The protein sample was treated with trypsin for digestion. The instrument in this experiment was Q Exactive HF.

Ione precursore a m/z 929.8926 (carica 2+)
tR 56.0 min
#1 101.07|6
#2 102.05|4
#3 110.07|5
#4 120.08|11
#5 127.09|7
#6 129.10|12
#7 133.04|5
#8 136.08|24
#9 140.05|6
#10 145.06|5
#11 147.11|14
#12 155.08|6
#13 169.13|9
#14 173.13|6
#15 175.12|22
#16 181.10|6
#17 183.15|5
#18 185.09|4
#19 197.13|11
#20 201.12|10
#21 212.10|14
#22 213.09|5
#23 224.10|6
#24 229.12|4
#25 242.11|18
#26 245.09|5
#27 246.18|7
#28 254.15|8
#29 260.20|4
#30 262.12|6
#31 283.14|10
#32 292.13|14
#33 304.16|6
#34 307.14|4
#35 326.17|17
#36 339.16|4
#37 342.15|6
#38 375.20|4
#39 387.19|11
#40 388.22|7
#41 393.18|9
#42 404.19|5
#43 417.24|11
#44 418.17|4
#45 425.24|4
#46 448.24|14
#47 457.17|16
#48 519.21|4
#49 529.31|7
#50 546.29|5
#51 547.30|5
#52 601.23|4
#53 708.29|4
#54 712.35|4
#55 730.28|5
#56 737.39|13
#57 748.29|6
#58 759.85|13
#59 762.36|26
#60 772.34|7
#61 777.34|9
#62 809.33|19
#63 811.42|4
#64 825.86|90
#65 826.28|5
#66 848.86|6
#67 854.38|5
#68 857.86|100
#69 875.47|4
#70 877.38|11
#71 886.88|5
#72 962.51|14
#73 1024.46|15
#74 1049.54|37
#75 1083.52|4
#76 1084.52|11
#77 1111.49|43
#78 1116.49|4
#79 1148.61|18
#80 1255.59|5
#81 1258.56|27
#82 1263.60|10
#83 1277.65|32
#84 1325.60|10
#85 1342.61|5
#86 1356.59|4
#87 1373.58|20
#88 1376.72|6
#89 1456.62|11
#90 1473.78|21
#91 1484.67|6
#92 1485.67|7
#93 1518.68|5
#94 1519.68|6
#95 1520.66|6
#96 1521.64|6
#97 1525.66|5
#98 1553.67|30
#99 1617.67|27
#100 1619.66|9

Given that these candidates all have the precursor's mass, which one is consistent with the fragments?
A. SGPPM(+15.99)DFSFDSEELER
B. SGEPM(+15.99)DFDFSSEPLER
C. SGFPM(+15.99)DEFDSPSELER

A (SGPPM(+15.99)DFSFDSEELER). Tally of matched b and y ions: 18 for A, 5 for B and 7 for C.

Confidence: 0.90
Also possible: SGPP(+15.99)MDFSFDSEELER, 0.10
Marked peaks (top candidate): 102.05 is imm(E); 120.08 is imm(F); 145.06 is b2; 175.12 is y1; 224.10 is b3-H2O; 242.11 is b3; 304.16 is y2; 339.16 is b4; 342.15 is internal-PPM(+15.99); 417.24 is y3; 457.17 is internal-PPM(+15.99)D; 546.29 is y4; 601.23 is b6; 730.28 is b7-H2O; 748.29 is b7; 762.36 is y6; 777.34 is y13-CH4SO^2+; 809.33 is y13^2+; 825.86 is y14-CH4SO^2+; 848.86 is y14-H2O^2+; 857.86 is y14^2+; 877.38 is y7; 1024.46 is y8; 1111.49 is y9; 1258.56 is y10; 1373.58 is y11; 1456.62 is y12-CH4SO; 1553.67 is y13-CH4SO; 1617.67 is y13